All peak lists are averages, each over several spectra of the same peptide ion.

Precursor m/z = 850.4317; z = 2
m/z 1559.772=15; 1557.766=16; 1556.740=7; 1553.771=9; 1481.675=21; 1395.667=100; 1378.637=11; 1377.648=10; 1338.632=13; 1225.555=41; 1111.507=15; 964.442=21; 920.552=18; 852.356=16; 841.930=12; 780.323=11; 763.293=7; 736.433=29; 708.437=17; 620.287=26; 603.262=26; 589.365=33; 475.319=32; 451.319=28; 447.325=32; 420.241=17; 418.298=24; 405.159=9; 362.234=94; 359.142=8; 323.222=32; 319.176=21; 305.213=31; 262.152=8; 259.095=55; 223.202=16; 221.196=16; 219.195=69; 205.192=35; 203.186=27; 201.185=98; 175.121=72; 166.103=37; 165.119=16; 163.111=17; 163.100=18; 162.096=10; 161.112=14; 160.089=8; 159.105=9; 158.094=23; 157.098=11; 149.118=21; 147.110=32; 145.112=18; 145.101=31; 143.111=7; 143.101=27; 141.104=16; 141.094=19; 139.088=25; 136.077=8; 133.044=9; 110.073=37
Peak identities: 175.121: y(1) +R; 262.152: y(2) +S; 620.287: y(5) +PTC(+57.02); 780.323: y(6) +C(+57.02); 964.442: y(8) +IA; 1111.507: y(9) +F; 1225.555: y(10) +N; 1338.632: y(11) +I; 362.234: b(1) +(+304.21)-G; 475.319: b(2) +I; 589.365: b(3) +N; 736.433: b(4) +F; 920.552: b(6) +IA; 158.094: y(1)-17; 405.159: y(3)-17; 603.262: y(5)-17; 763.293: y(6)-17; 447.325: a(2); 708.437: a(4); 841.930: precursor-17^2; 359.142: internal C(+57.02)PT; 133.044: immonium C(cam); 305.213: intact tag
Peptide call: (+304.21)-GINFIAC(+57.02)PTC(+57.02)SR, probability 99%
Mods: an iTRAQ 8-plex tag on the N-terminus, carbamidomethylation on C7 and carbamidomethylation on C10; Chemical formula: C65[13C]7H118N21[15N]O21S2; Explained intensity: 36%; Organism: Escherichia coli; Order taken from the database: I5-A6, P8-C10

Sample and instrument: The sample analysed here came from Escherichia coli. Spectra were acquired by HCD fragmentation.